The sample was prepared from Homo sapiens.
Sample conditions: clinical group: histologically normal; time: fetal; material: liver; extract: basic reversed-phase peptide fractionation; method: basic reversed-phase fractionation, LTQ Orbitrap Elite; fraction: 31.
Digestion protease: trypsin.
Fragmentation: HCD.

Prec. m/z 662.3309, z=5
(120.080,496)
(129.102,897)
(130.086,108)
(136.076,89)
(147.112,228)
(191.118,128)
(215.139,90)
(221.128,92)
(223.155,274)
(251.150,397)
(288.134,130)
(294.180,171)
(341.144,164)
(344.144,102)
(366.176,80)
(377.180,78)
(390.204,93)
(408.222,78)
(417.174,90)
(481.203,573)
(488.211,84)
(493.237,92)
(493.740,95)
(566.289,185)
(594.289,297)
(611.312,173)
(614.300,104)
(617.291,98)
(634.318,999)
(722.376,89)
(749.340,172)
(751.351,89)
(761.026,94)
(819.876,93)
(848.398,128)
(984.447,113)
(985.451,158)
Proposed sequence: HLDDLKGTFAQLSELHC(cam)DKLHVDPENFK selected as M+1 - 45%; else HLDDLKGTFAQ(deam)LSELHC(cam)DKLHVDPENFK - 45%
Precursor neutral mass: 3306.618 Da (M+1 peak)
Fragment annotation under the best match:
634.32  y5
129.10  y1-H2O
481.20  b4
120.08  immonium F
251.15  b2
594.29  b5
223.16  a2
147.11  y1
566.29  a5
749.34  y6
294.18  y2
341.14  int PEN
130.09  y1-NH3
344.14  int LDD
617.29  y5-NH3
493.74  y8(2+) isotope
819.88  y13(2+)
390.20  b7(2+)
493.24  y8(2+)
722.38  b6
751.35  y12(2+)
488.21  int PENF
366.18  b3
408.22  y3
377.18  int GTFA